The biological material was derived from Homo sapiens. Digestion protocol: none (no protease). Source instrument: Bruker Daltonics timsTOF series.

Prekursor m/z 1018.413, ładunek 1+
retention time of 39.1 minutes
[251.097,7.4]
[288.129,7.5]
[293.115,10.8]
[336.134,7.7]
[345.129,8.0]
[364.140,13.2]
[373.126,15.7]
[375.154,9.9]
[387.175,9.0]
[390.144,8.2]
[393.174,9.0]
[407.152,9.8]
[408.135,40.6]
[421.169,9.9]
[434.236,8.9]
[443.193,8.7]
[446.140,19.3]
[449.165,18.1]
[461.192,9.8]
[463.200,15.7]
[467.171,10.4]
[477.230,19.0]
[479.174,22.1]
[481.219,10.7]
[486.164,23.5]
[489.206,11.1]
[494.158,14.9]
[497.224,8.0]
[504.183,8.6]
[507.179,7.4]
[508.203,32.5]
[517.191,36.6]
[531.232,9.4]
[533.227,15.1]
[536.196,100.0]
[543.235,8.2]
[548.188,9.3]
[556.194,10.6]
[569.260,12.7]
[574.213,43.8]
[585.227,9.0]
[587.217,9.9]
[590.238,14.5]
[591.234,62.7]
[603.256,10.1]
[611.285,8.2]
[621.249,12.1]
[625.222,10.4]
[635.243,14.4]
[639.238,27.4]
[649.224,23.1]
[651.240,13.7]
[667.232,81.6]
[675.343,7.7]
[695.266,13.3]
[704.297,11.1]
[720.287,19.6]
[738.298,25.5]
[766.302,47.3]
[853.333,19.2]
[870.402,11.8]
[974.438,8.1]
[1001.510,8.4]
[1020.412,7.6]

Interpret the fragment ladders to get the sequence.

Since the precursor at m/z 1018.413 has charge 1+, its neutral mass is 1017.406 Da.

b series from the N-terminal end, starting value H+ (1.007):
b(n) 408.135: +407.128 = residues not identified by this step
b(n) 479.174: +71.039 = A
b(n) 536.196: +57.022 = G
b(n) 667.232: +131.036 = M
b(n) 766.302: +99.070 = V
b(n) 853.333: +87.031 = S
From the final b ion to the full peptide (MH+, water subtracted): 147.07 = F

That gives <gap 407.128>AGMVSF; these steps do not settle the rest.

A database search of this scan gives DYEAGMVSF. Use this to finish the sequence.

- DYE: calculated 407.133, observed 407.128
The whole peptide comes to 1017.411 Da, against 1017.406 measured.

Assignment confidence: 99%
Fragment matches: {"b5": 536.196, "b6": 667.232, "b7": 766.302, "b3": 408.135, "a5": 508.203, "a6": 639.238, "a7": 738.298, "b6-18": 649.224, "b4": 479.174, "b8": 853.333, "int(YEAG)": 421.169, "y6": 611.285, "a2": 251.097}